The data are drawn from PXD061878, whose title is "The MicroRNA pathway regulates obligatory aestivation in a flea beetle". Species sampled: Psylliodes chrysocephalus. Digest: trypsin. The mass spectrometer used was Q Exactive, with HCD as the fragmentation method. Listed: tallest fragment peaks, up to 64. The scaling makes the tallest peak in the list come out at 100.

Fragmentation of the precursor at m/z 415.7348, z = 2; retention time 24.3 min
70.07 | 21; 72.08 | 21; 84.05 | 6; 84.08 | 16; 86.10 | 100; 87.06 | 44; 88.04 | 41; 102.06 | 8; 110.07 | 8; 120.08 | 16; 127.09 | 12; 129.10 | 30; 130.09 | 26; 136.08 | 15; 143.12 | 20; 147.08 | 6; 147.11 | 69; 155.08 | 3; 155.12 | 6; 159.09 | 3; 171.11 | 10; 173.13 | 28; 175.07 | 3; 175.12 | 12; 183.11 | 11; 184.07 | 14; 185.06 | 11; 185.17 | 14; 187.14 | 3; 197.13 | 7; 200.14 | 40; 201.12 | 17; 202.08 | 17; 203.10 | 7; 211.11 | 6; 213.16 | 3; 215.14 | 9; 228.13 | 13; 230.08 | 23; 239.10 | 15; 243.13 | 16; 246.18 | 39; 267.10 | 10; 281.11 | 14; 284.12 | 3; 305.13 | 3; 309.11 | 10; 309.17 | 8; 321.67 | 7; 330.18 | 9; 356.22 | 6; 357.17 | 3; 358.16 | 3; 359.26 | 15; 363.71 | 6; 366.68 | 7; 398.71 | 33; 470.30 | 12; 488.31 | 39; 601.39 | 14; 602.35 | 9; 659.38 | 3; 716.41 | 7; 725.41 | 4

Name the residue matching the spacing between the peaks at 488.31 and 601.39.
The match is leucine or isoleucine (L/I): gap 113.08, residue mass 113.08.

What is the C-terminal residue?
Lysine, written K.

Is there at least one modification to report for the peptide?
None to report.

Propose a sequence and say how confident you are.
1) NDLEIVK [99%]

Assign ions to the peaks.
72.08	imm V
84.05	imm E-H2O
84.08	imm K-NH3
86.10	imm L/I
87.06	a1
88.04	imm D
102.06	imm E
129.10	y1-H2O
130.09	y1-NH3
147.11	y1
185.17	IV-CO internal
202.08	a2
213.16	IV internal
215.14	LE-CO internal
230.08	b2
243.13	LE internal
246.18	y2
356.22	LEI internal
358.16	DLE internal
359.26	y3
470.30	y4-H2O
488.31	y4
601.39	y5
716.41	y6